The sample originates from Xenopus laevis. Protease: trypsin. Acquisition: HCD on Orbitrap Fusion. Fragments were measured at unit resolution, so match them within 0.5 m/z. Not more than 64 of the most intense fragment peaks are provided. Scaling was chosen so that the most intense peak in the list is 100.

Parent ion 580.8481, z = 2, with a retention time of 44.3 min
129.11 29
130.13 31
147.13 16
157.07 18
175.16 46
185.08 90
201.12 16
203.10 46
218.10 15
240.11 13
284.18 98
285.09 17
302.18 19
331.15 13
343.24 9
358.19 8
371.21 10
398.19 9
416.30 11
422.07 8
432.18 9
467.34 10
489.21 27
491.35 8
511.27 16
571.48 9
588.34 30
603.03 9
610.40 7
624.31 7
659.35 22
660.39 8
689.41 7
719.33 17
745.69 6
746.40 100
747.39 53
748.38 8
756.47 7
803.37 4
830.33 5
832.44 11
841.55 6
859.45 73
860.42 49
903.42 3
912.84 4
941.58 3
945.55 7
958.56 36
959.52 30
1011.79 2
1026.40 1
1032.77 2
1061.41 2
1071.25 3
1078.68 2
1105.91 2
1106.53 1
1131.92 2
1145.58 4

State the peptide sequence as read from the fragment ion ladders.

Precursor neutral mass is 1159.682 Da (m/z 580.8481, charge state 2+).

The y series is read from the C-terminus and starts from water plus a proton (19.018):
y1 147.13: +128.11 = K/Q
y2 218.10: +70.97 = A
y3 331.15: +113.05 = L/I
y4 432.18: +101.03 = T
y5 489.21: +57.03 = G
y6 588.34: +99.13 = V
y7 659.35: +71.01 = A
y8 746.40: +87.05 = S
y9 859.45: +113.05 = L/I
y10 958.56: +99.11 = V
The gap from the last y ion to the whole peptide (MH+) is 202.13, which corresponds to maybe A + M, or C + V, or D + S, or T + T; order not shown

b-ion ladder, read starting at the N-terminus, from a single proton (1.007):
b2 203.10: +202.09 = maybe A + M, or C + V, or D + S, or T + T; order not shown
b3 302.18: +99.08 = V
b(n) 830.33: +528.15 = a gap, not read here
Mass difference, last b ion to MH+ minus H2O: 312.35 = tentatively R + R

Sequence with mass gaps: [202.09]VLSAVGTLA(K/Q). L stands for leucine or isoleucine, which have the same mass.

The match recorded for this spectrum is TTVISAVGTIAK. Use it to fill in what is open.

202.09 Da is TT, whose residues add up to 202.095.
The whole peptide comes to 1159.681 Da, against 1159.682 measured.

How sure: 99%
Fragment matches: {"147.13": "y1", "218.10": "y2", "331.15": "y3", "432.18": "y4", "489.21": "y5", "588.34": "y6", "659.35": "y7", "746.40": "y8", "859.45": "y9", "958.56": "y10", "203.10": "b2", "302.18": "b3", "830.33": "b9", "129.11": "y1-H2O", "201.12": "y2-NH3", "841.55": "y9-H2O", "941.58": "y10-NH3", "185.08": "b2-H2O", "284.18": "b3-H2O", "398.19": "b4-NH3", "175.16": "a2", "660.39": "y7 isotope", "747.39": "y8 isotope", "860.42": "y9 isotope"}